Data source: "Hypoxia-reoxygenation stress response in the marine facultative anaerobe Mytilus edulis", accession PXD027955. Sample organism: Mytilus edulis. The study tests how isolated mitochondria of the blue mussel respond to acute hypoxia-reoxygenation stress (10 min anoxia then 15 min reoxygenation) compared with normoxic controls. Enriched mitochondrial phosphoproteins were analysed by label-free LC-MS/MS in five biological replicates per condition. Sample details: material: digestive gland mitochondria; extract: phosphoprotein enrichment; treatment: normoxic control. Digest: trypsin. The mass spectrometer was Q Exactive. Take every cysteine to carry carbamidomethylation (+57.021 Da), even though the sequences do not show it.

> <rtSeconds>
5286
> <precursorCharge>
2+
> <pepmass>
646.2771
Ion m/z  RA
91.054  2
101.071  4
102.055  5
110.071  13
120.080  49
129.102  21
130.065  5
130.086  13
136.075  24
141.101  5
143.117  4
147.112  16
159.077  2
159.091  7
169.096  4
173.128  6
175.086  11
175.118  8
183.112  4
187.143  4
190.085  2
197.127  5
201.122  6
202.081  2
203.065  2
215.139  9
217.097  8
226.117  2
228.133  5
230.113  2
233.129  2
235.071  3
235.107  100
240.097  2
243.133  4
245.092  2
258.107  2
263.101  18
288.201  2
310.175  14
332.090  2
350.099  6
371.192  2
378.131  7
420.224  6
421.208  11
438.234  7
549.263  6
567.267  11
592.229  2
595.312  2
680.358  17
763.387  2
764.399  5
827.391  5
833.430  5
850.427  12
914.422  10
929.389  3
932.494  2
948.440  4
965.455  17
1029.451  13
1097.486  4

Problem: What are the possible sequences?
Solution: DFDSM(ox)LEQYK
Assignment confidence: 0.99
Also possible: n/a

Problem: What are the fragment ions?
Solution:
| m/z | ion |
|---|---|
| 147.112 | y1+ |
| 310.175 | y2+ |
| 438.234 | y3+ |
| 567.267 | y4+ |
| 680.358 | y5+ |
| 827.391 | y6+ |
| 914.422 | y7+ |
| 1029.451 | y8+ |
| 263.101 | b2+ |
| 378.131 | b3+ |
| 129.102 | y1-H2O+ |
| 130.086 | y1-NH3+ |
| 420.224 | y3-H2O+ |
| 421.208 | y3-NH3+ |
| 549.263 | y4-H2O+ |
| 850.427 | y7-CH4SO+ |
| 965.455 | y8-CH4SO+ |
| 245.092 | b2-H2O+ |
| 235.107 | a2+ |
| 203.065 | int(DS) |
| 215.139 | int(LE-CO) |
| 230.113 | int(EQ-CO) |
| 235.071 | int(SM(ox)) |
| 240.097 | int(EQ-H2O) |
| 243.133 | int(LE) |
| 258.107 | int(EQ) |
| 332.090 | int(DSM(ox)-H2O) |
| 350.099 | int(DSM(ox)) |
| 371.192 | int(LEQ) |
| 101.071 | immonium Q |
| 102.055 | immonium E |
| 120.080 | immonium F |
| 136.075 | immonium Y |

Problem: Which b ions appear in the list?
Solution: b2 and b3.

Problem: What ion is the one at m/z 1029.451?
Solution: Assignment for m/z 1029.451: y8+, i.e. the last 8 residues (DSMLEQYK), charge 1+.

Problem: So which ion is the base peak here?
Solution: Ion: a2+. m/z: 235.107. Corresponds to the first 2 residues (DF), charge 1+, minus CO.

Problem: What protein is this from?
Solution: PHB2 (MEDL_23661, A0A8S3RSP0), residues 355 to 364.